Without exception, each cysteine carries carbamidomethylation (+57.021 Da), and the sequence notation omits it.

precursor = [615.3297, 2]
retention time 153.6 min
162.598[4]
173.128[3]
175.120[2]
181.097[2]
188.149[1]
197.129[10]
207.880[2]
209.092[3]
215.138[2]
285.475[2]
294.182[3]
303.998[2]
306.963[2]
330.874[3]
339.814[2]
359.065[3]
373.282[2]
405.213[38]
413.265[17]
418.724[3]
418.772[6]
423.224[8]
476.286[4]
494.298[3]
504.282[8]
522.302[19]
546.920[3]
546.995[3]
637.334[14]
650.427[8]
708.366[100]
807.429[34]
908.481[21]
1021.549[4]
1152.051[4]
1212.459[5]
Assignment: (pyro)-QPITVADFISR
Confidence: confident, 99%
Other contenders: none found
Formula: C56H88N14O17; Calculated mass: 1228.6452 Da; Bond coverage: 7 of 10; Residues whose order the peaks leave open: Q1-P2, F8-S10
Ions assigned: 175.120 y1, 181.097 a2, 197.129 internal-IT-18, 209.092 b2, 215.138 internal-IT, 294.182 a3, 405.213 b4-18, 423.224 b4, 494.298 a5, 504.282 b5-18, 522.302 b5, 637.334 y5, 708.366 b7, 807.429 y7, 908.481 y8, 1021.549 y9

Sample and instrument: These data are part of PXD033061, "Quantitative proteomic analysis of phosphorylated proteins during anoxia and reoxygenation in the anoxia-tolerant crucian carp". Sample from Carassius carassius. The proteins were cleaved with trypsin. Data acquired on Q Exactive.